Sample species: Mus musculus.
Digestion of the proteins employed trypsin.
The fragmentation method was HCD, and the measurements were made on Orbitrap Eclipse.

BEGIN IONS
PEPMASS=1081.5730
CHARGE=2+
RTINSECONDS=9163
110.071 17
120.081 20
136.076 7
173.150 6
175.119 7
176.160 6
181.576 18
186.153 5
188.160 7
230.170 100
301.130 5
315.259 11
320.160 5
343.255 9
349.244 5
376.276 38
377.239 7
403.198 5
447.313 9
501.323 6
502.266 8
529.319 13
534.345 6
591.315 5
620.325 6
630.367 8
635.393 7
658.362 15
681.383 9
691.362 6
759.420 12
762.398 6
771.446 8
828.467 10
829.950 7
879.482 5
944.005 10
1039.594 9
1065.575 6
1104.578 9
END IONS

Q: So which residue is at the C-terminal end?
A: Lysine, symbol K.

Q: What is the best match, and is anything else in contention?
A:
1. (+229.16)-LGEQ(+0.98)LGFEFFETSAK(+229.16) (prob. 99%)

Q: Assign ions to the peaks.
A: 120.081 [imm. F]; 230.170 [intact tag]; 315.259 [a1]; 343.255 [b1]; 376.276 [y1]; 447.313 [y2]; 501.323 [a3]; 529.319 [b3]; 534.345 [y3]; 630.367 [a4]; 635.393 [y4]; 658.362 [b4]; 771.446 [b5]; 828.467 [b6]; 1104.578 [b8]

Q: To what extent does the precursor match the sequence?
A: Error in ppm: -1.6 (calculated m/z 1081.5747).

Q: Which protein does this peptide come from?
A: Ras-related protein Rab-3C (Rab3c, P62823), residues 161 to 175.

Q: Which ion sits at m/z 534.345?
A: m/z 534.345 is assigned as y3, that is, the last 3 residues (SAK), charge 1+.